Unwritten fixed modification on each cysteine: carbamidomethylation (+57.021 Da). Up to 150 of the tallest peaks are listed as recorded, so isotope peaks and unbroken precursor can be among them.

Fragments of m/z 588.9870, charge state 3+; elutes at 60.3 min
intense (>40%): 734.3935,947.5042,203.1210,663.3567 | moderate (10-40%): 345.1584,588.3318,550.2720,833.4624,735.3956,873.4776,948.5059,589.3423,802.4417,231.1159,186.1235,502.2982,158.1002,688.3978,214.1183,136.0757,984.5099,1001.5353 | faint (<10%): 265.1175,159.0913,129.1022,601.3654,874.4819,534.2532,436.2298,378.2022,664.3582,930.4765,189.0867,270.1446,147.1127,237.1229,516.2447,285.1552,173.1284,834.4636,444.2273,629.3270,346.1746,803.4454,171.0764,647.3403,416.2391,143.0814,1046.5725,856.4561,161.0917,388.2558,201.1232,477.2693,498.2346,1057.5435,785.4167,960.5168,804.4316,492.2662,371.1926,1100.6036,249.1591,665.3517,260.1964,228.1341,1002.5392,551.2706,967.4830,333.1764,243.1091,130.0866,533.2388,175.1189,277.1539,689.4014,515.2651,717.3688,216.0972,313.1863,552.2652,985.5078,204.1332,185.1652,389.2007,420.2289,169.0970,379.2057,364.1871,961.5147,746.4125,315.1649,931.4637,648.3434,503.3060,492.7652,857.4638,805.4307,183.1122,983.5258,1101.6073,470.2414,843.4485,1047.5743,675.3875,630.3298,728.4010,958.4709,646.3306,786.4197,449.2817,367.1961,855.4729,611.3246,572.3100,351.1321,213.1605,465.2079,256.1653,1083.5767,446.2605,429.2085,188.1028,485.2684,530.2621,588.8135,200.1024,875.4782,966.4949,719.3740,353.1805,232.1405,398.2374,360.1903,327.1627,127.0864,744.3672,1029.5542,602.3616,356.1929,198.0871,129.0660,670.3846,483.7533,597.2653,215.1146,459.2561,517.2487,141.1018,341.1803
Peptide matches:
  STVTYLVQANSVNGAIK (99%)
Precursor mass error: -1.5 ppm
Explained intensity: 28%
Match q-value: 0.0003
Taxon: Segatella baroniae
Precursor neutral mass: 1763.939 Da
Identified fragments: 873.4776 y9 | 802.4417 y8 | 502.2982 y5 | 688.3978 y7 | 136.0757 Y immonium | 984.5099 y10-NH3 | 1001.5353 y10 | 129.1022 y1-H2O | 601.3654 y6 | 874.4819 y9 iso1 | 534.2532 b5-H2O | 378.2022 internal TYL | 189.0867 b2 | 270.1446 b3-H2O | 147.1127 y1 | 346.1746 internal VTY-H2O | 803.4454 y8 iso1 | 171.0764 b2-H2O | 647.3403 b6-H2O | 856.4561 y9-NH3 | 161.0917 a2 | 388.2558 y4 | 477.2693 internal VTYL | 785.4167 y8-NH3 | 492.2662 y10-H2O++ | 371.1926 b4-H2O | 1100.6036 y11 | 665.3517 b6 | 260.1964 y2 | 1002.5392 y10 iso1 | 243.1091 internal NGA | 130.0866 y1-NH3 | 689.4014 y7 iso1 | 552.2652 b5 | 985.5078 y10-NH3 iso1 | 389.2007 b4 | 364.1871 internal VTY | 746.4125 b7-H2O | 648.3434 b6-H2O iso1 | 503.3060 y5 iso1 | 492.7652 y10-H2O++ iso1 | 857.4638 y9-NH3 iso1 | 983.5258 y10-H2O | 1101.6073 y11 iso1 | 786.4197 y8-NH3 iso1 | 855.4729 y9-H2O | 1083.5767 y11-NH3 | 485.2684 y5-NH3 | 875.4782 y9 iso2 | 360.1903 internal TYL-H2O | 356.1929 internal NGAI | 670.3846 y7-H2O
Likely co-fragmented peptide: MVNVAINGFGR, 2+, precursor 589.31. Ions: 175.1189 y1 | 231.1159 b2 | 232.1405 y2 | 345.1584 b3 | 379.2057 y3 | 436.2298 y4 | 444.2273 b4 | 515.2651 b5 | 550.2720 y5 | 663.3567 y6 | 734.3935 y7 | 833.4624 y8 | 947.5042 y9 | 1046.5725 y10

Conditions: Species of origin: Segatella baroniae B14. Conditions of this sample: strain: B14; material: cells; medium: M2-B. The proteins were cleaved with trypsin. Acquired on Q Exactive HF with HCD.